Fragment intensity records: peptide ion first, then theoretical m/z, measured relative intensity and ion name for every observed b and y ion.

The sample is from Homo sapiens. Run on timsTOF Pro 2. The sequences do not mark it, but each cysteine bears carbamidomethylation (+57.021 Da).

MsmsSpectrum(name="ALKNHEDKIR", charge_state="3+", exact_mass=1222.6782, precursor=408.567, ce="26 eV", peak_mz=[288.20, 330.69, 399.22, 416.30, 427.27, 456.24, 468.75, 520.29, 531.32, 564.33, 576.83, 660.37, 693.37, 797.43, 911.47], ab=[26, 17, 100, 73, 26, 36, 4, 45, 63, 10, 40, 99, 4, 33, 4], ion=["y2", "y5++", "y6++", "y3", "b4", "y7++", "b8++", "y8++", "y4", "b5", "y9++", "y5", "b6", "y6", "y7"])

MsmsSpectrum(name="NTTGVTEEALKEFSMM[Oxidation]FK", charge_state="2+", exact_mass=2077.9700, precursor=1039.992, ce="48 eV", peak_mz=[294.18, 374.17, 473.24, 659.29, 806.36, 832.37, 935.40, 1063.50, 1144.58, 1176.58, 1247.62, 1376.66, 1606.75], ab=[38, 70, 79, 46, 19, 17, 100, 68, 17, 43, 16, 16, 16], ion=["y2", "b4", "b5", "y5", "y6", "b8", "y7", "y8", "b11", "y9", "y10", "y11", "y13"])

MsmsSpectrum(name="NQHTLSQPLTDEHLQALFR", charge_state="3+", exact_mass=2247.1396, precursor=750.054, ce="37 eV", peak_mz=[243.11, 380.17, 442.76, 481.22, 506.31, 564.79, 594.30, 615.32, 634.37, 681.33, 720.39, 747.45, 751.36, 784.41, 809.39, 827.93, 884.51, 935.00, 1003.53, 1229.63, 1439.76, 1501.70], ab=[100, 77, 41, 70, 22, 33, 88, 53, 80, 54, 11, 26, 11, 53, 45, 24, 43, 54, 11, 34, 12, 27], ion=["b2", "b3", "y7++", "b4", "y4", "y9++", "b5", "y10++", "y5", "b6", "y12++", "y6", "b13++", "y13++", "b7", "y14++", "y7", "y16++", "y17++", "y10", "y12", "b13"])

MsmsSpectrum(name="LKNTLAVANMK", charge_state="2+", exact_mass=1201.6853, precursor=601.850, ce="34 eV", peak_mz=[242.19, 356.23, 392.20, 457.28, 463.23, 562.30, 570.36, 633.34, 641.40, 746.42, 847.47, 961.51], ab=[22, 100, 48, 9, 64, 64, 16, 44, 29, 42, 46, 42], ion=["b2", "b3", "y3", "b4", "y4", "y5", "b5", "y6", "b6", "y7", "y8", "y9"])

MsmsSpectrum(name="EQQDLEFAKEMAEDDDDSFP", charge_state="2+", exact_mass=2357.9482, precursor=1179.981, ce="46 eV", peak_mz=[501.19, 743.32, 810.28, 939.32, 961.43, 1010.36, 1218.56, 1398.54, 1420.64, 1664.71], ab=[22, 53, 73, 58, 93, 82, 22, 69, 100, 64], ion=["b4", "b6", "y7", "y8", "b8", "y9", "b10", "y12", "b12", "b14"])